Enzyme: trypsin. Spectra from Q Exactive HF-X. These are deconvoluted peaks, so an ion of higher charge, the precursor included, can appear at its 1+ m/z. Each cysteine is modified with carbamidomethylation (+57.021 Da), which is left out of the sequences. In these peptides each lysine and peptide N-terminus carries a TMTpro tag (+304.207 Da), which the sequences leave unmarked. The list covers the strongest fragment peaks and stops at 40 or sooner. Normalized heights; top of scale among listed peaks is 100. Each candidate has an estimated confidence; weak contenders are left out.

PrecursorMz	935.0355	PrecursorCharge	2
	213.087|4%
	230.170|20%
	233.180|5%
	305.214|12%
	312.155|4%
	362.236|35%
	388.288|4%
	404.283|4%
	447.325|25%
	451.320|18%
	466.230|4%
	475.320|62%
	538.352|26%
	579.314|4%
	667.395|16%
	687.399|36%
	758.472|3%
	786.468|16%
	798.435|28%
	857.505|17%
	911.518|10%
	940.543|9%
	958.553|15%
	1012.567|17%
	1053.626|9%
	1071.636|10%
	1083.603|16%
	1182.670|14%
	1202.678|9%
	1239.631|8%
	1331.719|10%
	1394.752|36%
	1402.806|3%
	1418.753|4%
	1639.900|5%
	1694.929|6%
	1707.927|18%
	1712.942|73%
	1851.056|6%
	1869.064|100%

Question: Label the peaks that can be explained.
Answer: 451.320 -> y1 +K | 538.352 -> y2 +S | 667.395 -> y3 +E | 798.435 -> y4 +M | 911.518 -> y5 +I | 1012.567 -> y6 +T | 1083.603 -> y7 +A | 1182.670 -> y8 +V | 1394.752 -> y10 +PD | 362.236 -> b1 +G | 475.320 -> b2 +L | 687.399 -> b4 +PD | 786.468 -> b5 +V | 857.505 -> b6 +A | 958.553 -> b7 +T | 1071.636 -> b8 +I | 1202.678 -> b9 +M | 1331.719 -> b10 +E | 1418.753 -> b11 +S | 940.543 -> b7-H2O | 1053.626 -> b8-H2O | 447.325 -> a2 | 758.472 -> a5 | 1869.064 -> precursor | 213.087 -> PD internal | 312.155 -> PDV internal | 305.214 -> tag ion

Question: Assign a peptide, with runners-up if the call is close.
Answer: GLPDVATIMESK
Conf.: 99%

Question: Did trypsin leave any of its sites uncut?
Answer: No missed cleavages.

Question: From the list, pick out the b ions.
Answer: b1, b2, b4, b5, b6, b7, b8, b9, b10 and b11.

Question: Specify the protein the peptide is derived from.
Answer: Myomesin-3 (MYOM3, A0A9F2N3M7), residues 1321 to 1332.

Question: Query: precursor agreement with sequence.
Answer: With a calculated m/z of 935.0360, the error comes to -0.5 ppm.